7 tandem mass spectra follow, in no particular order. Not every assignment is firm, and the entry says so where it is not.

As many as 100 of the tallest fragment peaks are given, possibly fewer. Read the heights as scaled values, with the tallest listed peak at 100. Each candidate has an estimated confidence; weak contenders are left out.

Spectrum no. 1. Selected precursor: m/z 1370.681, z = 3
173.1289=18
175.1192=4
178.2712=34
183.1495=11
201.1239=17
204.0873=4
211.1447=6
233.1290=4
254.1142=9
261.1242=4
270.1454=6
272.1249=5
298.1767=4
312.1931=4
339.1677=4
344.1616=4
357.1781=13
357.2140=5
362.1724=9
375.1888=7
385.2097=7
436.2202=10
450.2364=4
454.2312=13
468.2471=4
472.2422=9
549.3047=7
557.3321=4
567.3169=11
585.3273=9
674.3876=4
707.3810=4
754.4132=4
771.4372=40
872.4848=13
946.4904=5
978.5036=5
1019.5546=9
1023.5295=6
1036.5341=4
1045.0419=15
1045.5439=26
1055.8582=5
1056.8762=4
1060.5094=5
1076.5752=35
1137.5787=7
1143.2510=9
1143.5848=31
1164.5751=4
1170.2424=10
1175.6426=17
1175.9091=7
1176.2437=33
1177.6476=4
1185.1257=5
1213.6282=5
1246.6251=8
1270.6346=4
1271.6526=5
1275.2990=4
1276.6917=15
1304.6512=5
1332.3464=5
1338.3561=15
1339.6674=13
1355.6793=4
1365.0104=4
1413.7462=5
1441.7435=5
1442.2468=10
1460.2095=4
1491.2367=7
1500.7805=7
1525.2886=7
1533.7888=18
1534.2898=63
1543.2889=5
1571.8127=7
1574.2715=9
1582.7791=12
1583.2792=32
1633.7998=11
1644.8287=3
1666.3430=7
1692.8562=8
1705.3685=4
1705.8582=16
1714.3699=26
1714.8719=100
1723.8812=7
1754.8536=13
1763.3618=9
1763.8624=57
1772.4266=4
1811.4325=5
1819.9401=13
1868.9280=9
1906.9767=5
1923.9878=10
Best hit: TVSSPIPYTPSPSSSRPIS[Phospho]PGLSYASHTVGFTPPTSLTR
Match confidence: fair
Runners-up: TVSSPIPYTPSPSSS[Phospho]RPISPGLSYASHTVGFTPPTSLTR, speculative; TVSSPIPYTPSPS[Phospho]SSRPISPGLSYASHTVGFTPPTSLTR, speculative; TVSSPIPYTPSPSS[Phospho]SRPISPGLSYASHTVGFTPPTSLTR, speculative
Assigned peaks under the best match: a(2) (173.1289), y(1) (175.1192), internal-PI-CO (183.1495), b(2) (201.1239), internal-PI (211.1447), internal-PY-CO (233.1290), internal-SSP-H2O (254.1142), internal-PY (261.1242), b(3)-H2O (270.1454), internal-SSP (272.1249), internal-SPI (298.1767), internal-PYT-H2O (344.1616), b(4)-H2O (357.1781), internal-PYT (362.1724), b(4) (375.1888), internal-SSPI (385.2097), b(5)-H2O (454.2312), b(5) (472.2422), a(6) (557.3321), b(6)-H2O (567.3169), b(6) (585.3273), y(6) (674.3876), y(13)++ (707.3810), y(7)-NH3 (754.4132), y(7) (771.4372), y(8) (872.4848), b(9) (946.4904), y(9) (1019.5546), y(20)-NH3++ (1036.5341), y(20)++ (1045.0419), y(20)++ M+1 (1045.5439), y(10) (1076.5752), y(11) (1175.6426), y(12) (1276.6917), prec-NH3+++ (1365.0104), y(13) (1413.7462), y(28)-H3PO4++ (1441.7435), y(28)-H3PO4++ M+1 (1442.2468), y(14) (1500.7805), y(30)-H3PO4++ (1533.7888), y(30)-H3PO4++ M+1 (1534.2898), y(15) (1571.8127), y(30)-NH3++ (1574.2715), y(30)++ (1582.7791), y(30)++ M+1 (1583.2792), b(16) (1644.8287), y(33)-H3PO4++ (1714.3699), y(33)-H3PO4++ M+1 (1714.8719), b(17)-H2O (1723.8812), y(33)-NH3++ (1754.8536), y(33)++ (1763.3618), b(19)-H3PO4 (1923.9878)

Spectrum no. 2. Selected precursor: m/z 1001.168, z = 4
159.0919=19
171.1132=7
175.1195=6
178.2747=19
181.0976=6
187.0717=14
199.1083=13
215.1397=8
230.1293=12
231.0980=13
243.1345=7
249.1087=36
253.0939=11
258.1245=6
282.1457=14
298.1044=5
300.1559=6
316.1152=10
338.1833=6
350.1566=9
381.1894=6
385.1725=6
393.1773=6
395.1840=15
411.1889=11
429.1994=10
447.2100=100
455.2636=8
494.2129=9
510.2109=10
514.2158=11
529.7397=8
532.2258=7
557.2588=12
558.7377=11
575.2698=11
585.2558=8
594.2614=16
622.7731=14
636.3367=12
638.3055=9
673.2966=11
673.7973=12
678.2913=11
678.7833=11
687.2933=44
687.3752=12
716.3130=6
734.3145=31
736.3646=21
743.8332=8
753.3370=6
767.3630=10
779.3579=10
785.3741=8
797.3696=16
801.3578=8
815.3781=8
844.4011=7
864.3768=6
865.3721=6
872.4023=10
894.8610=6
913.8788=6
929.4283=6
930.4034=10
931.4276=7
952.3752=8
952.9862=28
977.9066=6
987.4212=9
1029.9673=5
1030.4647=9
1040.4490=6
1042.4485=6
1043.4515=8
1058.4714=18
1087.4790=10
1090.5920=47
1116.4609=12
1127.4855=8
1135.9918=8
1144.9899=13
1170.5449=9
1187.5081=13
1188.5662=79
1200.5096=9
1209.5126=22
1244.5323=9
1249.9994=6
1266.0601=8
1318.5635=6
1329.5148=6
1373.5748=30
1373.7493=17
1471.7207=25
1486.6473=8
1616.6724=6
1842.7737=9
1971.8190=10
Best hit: WAHDKFSGEEGEIEDDES[Phospho]GTENREEKDNIQPTTE
Match confidence: fair
Runners-up: WAHDKFSGEEGEIEDDESGT[Phospho]ENREEKDNIQPTTE, speculative
Assigned peaks under the best match: immonium W (159.0919), internal-PT-CO (171.1132), internal-PT-H2O (181.0976), internal-GE (187.0717), internal-PT (199.1083), internal-EI-CO (215.1397), a(2) (230.1293), y(2)-H2O (231.0980), internal-EI (243.1345), y(2) (249.1087), internal-HD (253.0939), b(2) (258.1245), internal-GEI-H2O (282.1457), internal-GEE-H2O (298.1044), internal-GEI (300.1559), internal-GEE (316.1152), y(3) (350.1566), internal-HDK (381.1894), b(3) (395.1840), y(4)-H2O (429.1994), y(4) (447.2100), b(4) (510.2109), b(9)++ (529.7397), y(5)-H2O (557.2588), y(5) (575.2698), b(10)-H2O++ (585.2558), b(10)++ (594.2614), b(11)++ (622.7731), b(5) (638.3055), b(12)-H2O++ (678.2913), b(12)-NH3++ (678.7833), b(12)++ (687.2933), b(13)++ (743.8332), b(6)-H2O (767.3630), b(6) (785.3741), a(7) (844.4011), b(7) (872.4023), b(8) (929.4283), y(18)-H3PO4++ (1029.9673), a(9) (1030.4647), b(9) (1058.4714), y(19)-H3PO4++ (1087.4790), y(20)-H3PO4++ (1144.9899), b(10) (1187.5081), y(21)-H3PO4++ (1209.5126), b(11) (1244.5323), y(21)-NH3++ (1249.9994), y(22)-H3PO4++ (1266.0601), b(12) (1373.5748)

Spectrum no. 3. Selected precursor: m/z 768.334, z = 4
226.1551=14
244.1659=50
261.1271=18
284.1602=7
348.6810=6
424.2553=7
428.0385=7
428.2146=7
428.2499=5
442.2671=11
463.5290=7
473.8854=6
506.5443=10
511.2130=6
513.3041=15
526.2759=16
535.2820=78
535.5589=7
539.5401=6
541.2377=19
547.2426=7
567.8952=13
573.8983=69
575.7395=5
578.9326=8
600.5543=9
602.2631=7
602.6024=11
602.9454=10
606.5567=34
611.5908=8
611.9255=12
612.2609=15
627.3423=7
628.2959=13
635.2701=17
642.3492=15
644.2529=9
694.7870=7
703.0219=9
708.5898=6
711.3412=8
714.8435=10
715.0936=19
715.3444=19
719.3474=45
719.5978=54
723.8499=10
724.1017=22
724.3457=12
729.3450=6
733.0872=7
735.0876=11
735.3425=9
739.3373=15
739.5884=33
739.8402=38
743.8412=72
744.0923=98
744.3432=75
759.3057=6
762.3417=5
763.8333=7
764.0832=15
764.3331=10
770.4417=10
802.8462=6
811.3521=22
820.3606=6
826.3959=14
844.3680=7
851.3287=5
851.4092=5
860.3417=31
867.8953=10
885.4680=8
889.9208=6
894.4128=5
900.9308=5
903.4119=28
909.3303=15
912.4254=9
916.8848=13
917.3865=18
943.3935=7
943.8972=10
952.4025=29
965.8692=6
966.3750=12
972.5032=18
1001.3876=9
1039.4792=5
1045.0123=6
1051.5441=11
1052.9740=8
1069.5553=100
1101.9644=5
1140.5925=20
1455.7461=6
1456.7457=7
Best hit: RQRGS[Phospho]ET[Phospho]GSETHESDLAPSDKEAPTPK
Match confidence: fair
Runners-up: RQRGS[Phospho]ETGS[Phospho]ETHESDLAPSDKEAPTPK, speculative
Assigned peaks under the best match: y(2)-H2O (226.1551), y(2) (244.1659), b(5)-H3PO4++ (284.1602), b(6)-H3PO4++ (348.6810), y(4)-H2O (424.2553), internal-PSDK (428.2146), y(4) (442.2671), b(9)-H3PO4++ (511.2130), y(5) (513.3041), y(10)-H2O++ (526.2759), y(10)++ (535.2820), b(10)-H3PO4++ (575.7395), b(15)+++ (606.5567), y(12)++ (627.3423), internal-PSDKEA (628.2959), y(6) (642.3492), b(16)+++ (644.2529), b(12)-H3PO4++ (694.7870), prec-H3PO4++++ (743.8412), prec-H3PO4++++ M+1 (744.0923), prec-H3PO4++++ M+2 (744.3432), b(13)-H3PO4++ (759.3057), prec-H2O++++ (763.8333), prec-NH3++++ (764.0832), prec-NH3++++ M+1 (764.3331), y(7) (770.4417), b(15)-H3PO4++ (860.3417), y(8) (885.4680), b(15)++ (909.3303), b(16)-H3PO4++ (916.8848), b(16)-H3PO4++ M+1 (917.3865), b(17)-H3PO4++ (952.4025), b(16)++ (965.8692), b(16)++ M+1 (966.3750), y(9) (972.5032), b(17)++ (1001.3876), y(10)-H2O (1051.5441), y(10) (1069.5553), b(20)-H3PO4++ (1101.9644), y(11) (1140.5925), y(14) (1455.7461), y(14) M+1 (1456.7457)

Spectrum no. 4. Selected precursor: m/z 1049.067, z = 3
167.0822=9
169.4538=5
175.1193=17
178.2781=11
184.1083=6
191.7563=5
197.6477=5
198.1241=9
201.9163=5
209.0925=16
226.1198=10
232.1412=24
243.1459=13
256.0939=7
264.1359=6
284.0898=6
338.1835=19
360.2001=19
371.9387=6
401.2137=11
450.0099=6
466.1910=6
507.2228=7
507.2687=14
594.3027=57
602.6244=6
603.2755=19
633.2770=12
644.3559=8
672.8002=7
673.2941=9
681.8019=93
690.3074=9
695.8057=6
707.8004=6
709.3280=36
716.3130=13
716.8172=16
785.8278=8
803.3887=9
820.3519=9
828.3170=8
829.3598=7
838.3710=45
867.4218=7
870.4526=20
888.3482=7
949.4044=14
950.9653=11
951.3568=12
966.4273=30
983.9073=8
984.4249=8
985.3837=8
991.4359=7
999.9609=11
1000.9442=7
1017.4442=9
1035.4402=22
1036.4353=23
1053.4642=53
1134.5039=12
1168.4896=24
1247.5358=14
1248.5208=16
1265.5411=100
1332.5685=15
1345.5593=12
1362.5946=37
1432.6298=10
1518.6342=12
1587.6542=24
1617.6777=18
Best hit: NKGTSDSSSGNVS[Phospho]EGES[Phospho]PPDSQEDSFQGR
Match confidence: good
Runners-up: none
Modified residues: phosphorylation on S13 and phosphorylation on S17 | Matched intensity: 70%
Assigned peaks: y(1) (175.1193), b(2)-NH3 (226.1198), y(2) (232.1412), b(2) (243.1459), y(3) (360.2001), b(4) (401.2137), y(4) (507.2687), y(5) (594.3027), b(6) (603.2755), y(11)++ (633.2770), y(12)-H2O++ (672.8002), y(12)-H2O++ M+1 (673.2941), y(12)++ (681.8019), b(7) (690.3074), y(6) (709.3280), y(13)-H3PO4++ (716.3130), y(13)-H3PO4++ M+1 (716.8172), y(7) (838.3710), y(8)-NH3 (949.4044), y(8) (966.4273), b(11) (1035.4402), y(9)-NH3 (1036.4353), y(9) (1053.4642), b(12) (1134.5039), y(10) (1168.4896), y(11)-H2O (1247.5358), y(11)-NH3 (1248.5208), y(11) (1265.5411), b(14)-H3PO4 (1332.5685), y(12)-NH3 (1345.5593), y(12) (1362.5946), b(16)-H3PO4 (1518.6342), y(15)-H3PO4 (1617.6777)

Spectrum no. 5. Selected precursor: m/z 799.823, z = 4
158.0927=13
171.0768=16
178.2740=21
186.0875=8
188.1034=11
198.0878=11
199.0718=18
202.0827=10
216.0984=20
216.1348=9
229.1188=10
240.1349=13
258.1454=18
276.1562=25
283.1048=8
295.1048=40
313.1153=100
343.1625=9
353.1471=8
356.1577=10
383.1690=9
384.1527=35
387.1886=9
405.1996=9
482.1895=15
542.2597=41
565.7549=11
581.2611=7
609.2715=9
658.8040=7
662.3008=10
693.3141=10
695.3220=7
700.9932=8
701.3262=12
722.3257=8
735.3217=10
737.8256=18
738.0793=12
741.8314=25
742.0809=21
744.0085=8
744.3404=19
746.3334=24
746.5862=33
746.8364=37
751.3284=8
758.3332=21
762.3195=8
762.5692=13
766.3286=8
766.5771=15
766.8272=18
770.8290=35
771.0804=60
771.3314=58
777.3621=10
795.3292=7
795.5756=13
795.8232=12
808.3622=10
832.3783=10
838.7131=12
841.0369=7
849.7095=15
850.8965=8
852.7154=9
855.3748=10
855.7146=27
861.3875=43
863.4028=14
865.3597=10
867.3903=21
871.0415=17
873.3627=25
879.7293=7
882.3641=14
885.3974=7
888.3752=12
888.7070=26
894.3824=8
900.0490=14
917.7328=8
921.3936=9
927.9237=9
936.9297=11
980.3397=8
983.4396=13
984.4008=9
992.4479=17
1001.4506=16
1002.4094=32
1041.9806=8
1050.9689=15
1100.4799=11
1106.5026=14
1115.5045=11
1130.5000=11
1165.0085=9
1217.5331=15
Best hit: QSNASS[Phospho]DVEVEEKETS[Phospho]VSKEDTDHEEK
Match confidence: tentative
Runners-up: QSNAS[Phospho]SDVEVEEKETS[Phospho]VSKEDTDHEEK, tentative; QSNASS[Phospho]DVEVEEKET[Phospho]SVSKEDTDHEEK, speculative; QSNAS[Phospho]SDVEVEEKET[Phospho]SVSKEDTDHEEK, speculative
Assigned peaks under the best match: a(2) (188.1034), b(2)-H2O (198.0878), b(2)-NH3 (199.0718), b(2) (216.0984), y(2)-H2O (258.1454), y(2) (276.1562), b(3)-NH3 (313.1153), b(4)-H2O (383.1690), b(4)-NH3 (384.1527), y(3)-H2O (387.1886), y(3) (405.1996), y(4) (542.2597), y(9)++ (565.7549), y(10)++ (609.2715), y(11)++ (658.8040), b(13)-H3PO4++ (693.3141), y(6) (758.3332), b(8)-H3PO4 (771.3314), prec-H2O++++ (795.3292), prec-NH3++++ (795.5756), prec-NH3++++ M+1 (795.8232), b(15)-H3PO4++ (808.3622), y(7) (873.3627), y(15)++ (921.3936), y(16)-H3PO4++ (936.9297), b(9)-H2O (980.3397), y(8)-H2O (984.4008), y(17)-H3PO4++ (1001.4506), y(8) (1002.4094), y(19)-H3PO4++ (1115.5045), y(9) (1130.5000), y(10) (1217.5331)

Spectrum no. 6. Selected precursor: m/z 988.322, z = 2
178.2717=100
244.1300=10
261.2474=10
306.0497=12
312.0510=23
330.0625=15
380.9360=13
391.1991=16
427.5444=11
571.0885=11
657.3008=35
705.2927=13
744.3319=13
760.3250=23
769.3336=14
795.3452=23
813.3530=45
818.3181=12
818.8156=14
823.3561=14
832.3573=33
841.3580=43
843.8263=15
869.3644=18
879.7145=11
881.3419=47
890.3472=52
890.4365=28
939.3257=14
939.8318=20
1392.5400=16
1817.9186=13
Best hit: not identified

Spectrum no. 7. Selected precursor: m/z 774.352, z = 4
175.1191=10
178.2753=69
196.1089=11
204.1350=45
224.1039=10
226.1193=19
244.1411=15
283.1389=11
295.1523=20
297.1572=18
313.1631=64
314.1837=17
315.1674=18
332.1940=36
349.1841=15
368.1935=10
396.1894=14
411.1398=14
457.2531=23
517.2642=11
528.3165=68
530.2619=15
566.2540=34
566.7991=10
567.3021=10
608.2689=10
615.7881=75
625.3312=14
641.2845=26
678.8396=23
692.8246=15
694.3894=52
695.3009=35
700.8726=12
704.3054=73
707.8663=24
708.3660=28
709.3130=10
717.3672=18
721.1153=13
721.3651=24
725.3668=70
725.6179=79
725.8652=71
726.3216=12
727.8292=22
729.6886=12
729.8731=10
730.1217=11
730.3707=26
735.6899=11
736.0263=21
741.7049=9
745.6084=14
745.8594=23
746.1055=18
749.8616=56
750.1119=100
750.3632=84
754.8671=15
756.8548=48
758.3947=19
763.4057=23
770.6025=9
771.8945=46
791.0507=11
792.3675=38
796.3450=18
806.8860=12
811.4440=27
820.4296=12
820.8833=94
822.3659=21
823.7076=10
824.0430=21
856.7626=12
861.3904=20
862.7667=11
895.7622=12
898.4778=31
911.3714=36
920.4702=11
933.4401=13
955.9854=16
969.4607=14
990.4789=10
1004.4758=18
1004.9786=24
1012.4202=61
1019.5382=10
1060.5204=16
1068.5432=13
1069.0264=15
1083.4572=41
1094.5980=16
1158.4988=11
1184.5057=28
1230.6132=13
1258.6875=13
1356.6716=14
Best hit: RSS[Phospho]PSARPPDVPGQQPQAAKS[Phospho]PS[Phospho]PVQGK
Match confidence: good
Runners-up: RS[Phospho]SPSARPPDVPGQQPQAAKS[Phospho]PS[Phospho]PVQGK, speculative
Modified residues: phosphorylation on S3, phosphorylation on S21 and phosphorylation on S23 | Matched intensity: 48%
Assigned peaks under the best match: y(2) (204.1350), b(2) (244.1411), internal-PGQ (283.1389), internal-PQA (297.1572), b(3)-H3PO4 (313.1631), y(3)-H2O (314.1837), y(3)-NH3 (315.1674), y(3) (332.1940), internal-PQAA (368.1935), b(3) (411.1398), b(10)-H3PO4++ (517.2642), y(5) (528.3165), b(10)++ (566.2540), b(11)-H3PO4++ (566.7991), b(11)-H3PO4++ M+1 (567.3021), b(11)++ (615.7881), y(13)-H3PO4++ (678.8396), b(13)++ (692.8246), y(7)-H3PO4 (694.3894), b(14)-H3PO4++ (707.8663), b(14)-H3PO4++ M+1 (708.3660), y(13)++ (727.8292), prec-H3PO4++++ (749.8616), prec-H3PO4++++ M+1 (750.1119), prec-H3PO4++++ M+2 (750.3632), b(14)++ (756.8548), b(15)-H3PO4++ (771.8945), y(7) (792.3675), b(16)-H3PO4++ (820.4296), b(15)++ (820.8833), b(7) (822.3659), y(8)-H3PO4 (861.3904), b(17)++ (933.4401), b(19)++ (1004.4758), b(19)++ M+1 (1004.9786), b(20)-H3PO4++ (1019.5382), y(10)-H3PO4 (1060.5204), y(10) (1158.4988), y(13)-H3PO4 (1356.6716)

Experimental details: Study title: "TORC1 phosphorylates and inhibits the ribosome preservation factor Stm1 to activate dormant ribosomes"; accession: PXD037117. Species listed for the study: Saccharomyces cerevisiae and Homo sapiens. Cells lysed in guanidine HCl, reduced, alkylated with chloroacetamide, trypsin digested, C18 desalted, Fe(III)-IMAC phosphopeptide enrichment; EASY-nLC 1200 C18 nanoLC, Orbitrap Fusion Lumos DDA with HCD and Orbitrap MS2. The instrument was Orbitrap Fusion Lumos.